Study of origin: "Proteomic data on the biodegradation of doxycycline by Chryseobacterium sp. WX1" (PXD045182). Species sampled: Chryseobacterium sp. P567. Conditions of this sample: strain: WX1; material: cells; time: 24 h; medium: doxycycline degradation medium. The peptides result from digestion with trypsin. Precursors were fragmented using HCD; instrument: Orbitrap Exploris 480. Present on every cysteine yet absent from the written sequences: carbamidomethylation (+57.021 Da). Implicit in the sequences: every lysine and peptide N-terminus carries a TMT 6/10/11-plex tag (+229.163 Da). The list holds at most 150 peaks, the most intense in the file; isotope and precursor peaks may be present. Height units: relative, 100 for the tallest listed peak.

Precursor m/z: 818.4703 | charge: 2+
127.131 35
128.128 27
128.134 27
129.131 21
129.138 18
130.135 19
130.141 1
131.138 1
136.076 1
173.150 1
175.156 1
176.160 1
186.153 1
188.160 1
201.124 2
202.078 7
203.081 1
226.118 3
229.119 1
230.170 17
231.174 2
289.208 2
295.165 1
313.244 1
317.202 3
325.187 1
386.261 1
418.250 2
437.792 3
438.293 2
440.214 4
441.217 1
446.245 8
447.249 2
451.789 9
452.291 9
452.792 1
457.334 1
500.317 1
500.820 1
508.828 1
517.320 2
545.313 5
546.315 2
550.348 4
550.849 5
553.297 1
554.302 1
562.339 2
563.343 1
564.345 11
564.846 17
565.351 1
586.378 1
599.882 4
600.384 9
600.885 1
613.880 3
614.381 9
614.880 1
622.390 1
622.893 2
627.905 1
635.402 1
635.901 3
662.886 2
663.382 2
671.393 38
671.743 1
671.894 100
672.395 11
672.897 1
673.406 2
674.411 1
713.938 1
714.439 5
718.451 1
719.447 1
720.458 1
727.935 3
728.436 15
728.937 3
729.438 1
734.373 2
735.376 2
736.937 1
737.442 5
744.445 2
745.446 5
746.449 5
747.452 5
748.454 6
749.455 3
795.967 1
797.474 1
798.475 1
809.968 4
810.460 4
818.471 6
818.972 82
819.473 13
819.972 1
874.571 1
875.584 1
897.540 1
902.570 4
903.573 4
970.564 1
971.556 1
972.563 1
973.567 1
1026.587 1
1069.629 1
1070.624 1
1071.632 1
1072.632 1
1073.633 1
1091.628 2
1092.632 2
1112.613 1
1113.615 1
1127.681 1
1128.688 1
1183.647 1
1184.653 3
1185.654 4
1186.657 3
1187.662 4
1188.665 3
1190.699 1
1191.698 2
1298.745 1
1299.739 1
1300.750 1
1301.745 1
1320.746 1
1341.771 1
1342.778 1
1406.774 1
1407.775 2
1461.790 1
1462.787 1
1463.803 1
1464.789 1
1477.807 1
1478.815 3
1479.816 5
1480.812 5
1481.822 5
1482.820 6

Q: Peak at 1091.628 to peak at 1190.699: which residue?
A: The gap comes to 99.071. The residue that fits is valine (V), residue mass 99.068.

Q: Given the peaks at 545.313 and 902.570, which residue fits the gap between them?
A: The gap amounts to 357.257; the matching residue is lysine (K) with a TMT 6/10/11-plex tag at residue mass 357.258.

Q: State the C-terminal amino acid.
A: Tyrosine, symbol Y.

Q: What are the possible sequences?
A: SEVKPQVDIY - 99%

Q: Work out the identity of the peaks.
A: b8 2+ = 671.393 | reporter = 127.131 | reporter = 128.128 | reporter = 128.134 | reporter = 129.131 | reporter = 130.135 | reporter = 129.138 | whole tag = 230.170 | b6 2+ = 564.345 | b2 = 446.245 | parent 2+ = 818.471 | b3 = 545.313 | b4 = 902.570 | b4 13C = 903.573 | internal PQVD = 440.214 | b7 2+ = 613.880 | b9 2+ = 727.935 | b1 = 317.202 | y6 = 734.373 | y7 13C = 1092.632 | whole tag 13C = 231.174 | b2 13C = 447.249 | b3 13C = 546.315 | a2 = 418.250 | y6 13C = 735.376 | y7 = 1091.628 | a3 = 517.320 | a1 = 289.208 | internal PQV = 325.187 | internal PQVDI = 553.297 | reporter = 131.138 | a4 = 874.571 | internal PQVDI 13C = 554.302 | internal PQVD 13C = 441.217 | b8 13C = 1342.778 | b5 2+ 13C = 500.820 | reporter = 130.141 | b5 2+ = 500.317 | y2 = 295.165 | immonium Y = 136.076 | b6 = 1127.681 | internal EVK = 586.378 | y8 = 1190.699 | b8 = 1341.771

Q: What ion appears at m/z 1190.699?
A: The signal at m/z 1190.699 corresponds to y8, namely the last 8 residues (VKPQVDIY), charge 1+.

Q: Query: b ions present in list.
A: b1, b2, b3, b4, b5, b6, b7, b8 and b9.